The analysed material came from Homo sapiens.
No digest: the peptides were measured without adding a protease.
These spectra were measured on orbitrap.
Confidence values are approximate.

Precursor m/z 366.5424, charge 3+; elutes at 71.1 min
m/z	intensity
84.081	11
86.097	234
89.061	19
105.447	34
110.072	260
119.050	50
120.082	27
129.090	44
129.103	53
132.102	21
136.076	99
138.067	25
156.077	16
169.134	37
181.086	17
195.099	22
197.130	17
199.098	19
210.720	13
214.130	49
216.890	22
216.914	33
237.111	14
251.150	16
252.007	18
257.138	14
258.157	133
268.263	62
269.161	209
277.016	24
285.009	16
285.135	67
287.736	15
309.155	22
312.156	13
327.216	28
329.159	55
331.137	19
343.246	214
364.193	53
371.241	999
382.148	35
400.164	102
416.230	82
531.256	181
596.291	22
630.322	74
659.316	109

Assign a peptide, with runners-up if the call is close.
RTLPVDFHI (99%)

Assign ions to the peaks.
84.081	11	?
86.097	234	immonium L/I
89.061	19	?
105.447	34	?
110.072	260	immonium H
119.050	50	?
120.082	27	immonium F
129.090	44	?
129.103	53	?
132.102	21	y1
136.076	99	?
138.067	25	?
156.077	16	?
169.134	37	int. PV-CO
181.086	17	?
195.099	22	?
197.130	17	int. PV
199.098	19	?
210.720	13	?
214.130	49	?
216.890	22	?
216.914	33	?
237.111	14	?
251.150	16	y2-H2O
252.007	18	?
257.138	14	int. FH-CO
258.157	133	b2
268.263	62	?
269.161	209	y2
277.016	24	?
285.009	16	?
285.135	67	int. FH
287.736	15	?
309.155	22	?
312.156	13	int. PVD
327.216	28	?
329.159	55	?
331.137	19	?
343.246	214	a3
364.193	53	y6++
371.241	999	b3
382.148	35	?
400.164	102	int. DFH
416.230	82	y3
531.256	181	y4
596.291	22	?
630.322	74	y5
659.316	109	?

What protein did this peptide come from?
Lethal(3)malignant brain tumor-like protein 2 (L3MBTL2, Q969R5), residues 305 to 313.

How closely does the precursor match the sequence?
m/z calculated: 366.5416. Resulting error: +2.2 ppm.

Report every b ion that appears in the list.
b2 and b3.